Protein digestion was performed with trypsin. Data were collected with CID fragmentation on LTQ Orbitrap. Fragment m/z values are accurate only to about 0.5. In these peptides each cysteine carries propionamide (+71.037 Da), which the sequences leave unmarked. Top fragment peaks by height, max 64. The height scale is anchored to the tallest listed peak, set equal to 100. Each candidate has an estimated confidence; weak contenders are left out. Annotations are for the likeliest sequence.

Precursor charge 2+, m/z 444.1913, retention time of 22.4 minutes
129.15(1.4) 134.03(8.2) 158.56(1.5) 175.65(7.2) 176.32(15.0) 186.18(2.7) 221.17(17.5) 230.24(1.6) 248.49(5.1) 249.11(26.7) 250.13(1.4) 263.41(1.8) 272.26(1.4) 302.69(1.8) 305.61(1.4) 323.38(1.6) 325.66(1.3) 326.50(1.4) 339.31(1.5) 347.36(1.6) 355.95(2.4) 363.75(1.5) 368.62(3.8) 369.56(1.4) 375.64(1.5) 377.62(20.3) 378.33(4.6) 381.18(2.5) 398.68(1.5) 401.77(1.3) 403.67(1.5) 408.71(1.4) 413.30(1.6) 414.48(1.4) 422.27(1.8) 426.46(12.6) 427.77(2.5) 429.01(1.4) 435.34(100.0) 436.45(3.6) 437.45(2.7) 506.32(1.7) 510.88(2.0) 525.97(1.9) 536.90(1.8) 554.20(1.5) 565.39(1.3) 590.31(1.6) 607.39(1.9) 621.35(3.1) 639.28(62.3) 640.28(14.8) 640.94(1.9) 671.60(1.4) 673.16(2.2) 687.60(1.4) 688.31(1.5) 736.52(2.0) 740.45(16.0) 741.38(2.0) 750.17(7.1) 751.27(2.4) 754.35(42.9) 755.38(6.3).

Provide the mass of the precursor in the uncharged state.
886.368 Da [(m/z − 1.00728) × 2].

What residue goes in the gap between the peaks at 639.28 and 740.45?
Observed difference: 101.17. Matching residue: threonine (T). Residue mass: 101.05.

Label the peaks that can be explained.
| m/z | ion |
|---|---|
| 134.03 | y1 |
| 639.28 | y5 |
| 740.45 | y6 |
| 754.35 | b6 |
| 377.62 | b6(2+) |
| 221.17 | a2 |
| 249.11 | y2 or b2 |
| 435.34 | parent-H2O(2+) |
| 640.28 | y5 iso1 |
| 741.38 | y6 iso1 |
| 755.38 | b6 iso1 |

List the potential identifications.
FTKDFDD (0.85); something else (0.15)

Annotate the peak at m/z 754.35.
m/z 754.35 corresponds to b6, i.e. the first 6 residues (FTKDFD), charge 1+.

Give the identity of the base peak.
The annotation at m/z 435.34 is parent-H2O(2+), which stands for the whole peptide after loss of water.

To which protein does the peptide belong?
Stress-responsive transcriptional regulator PspC (CPZ25_002870, A0A4P9C4Q0), residues 45 to 51.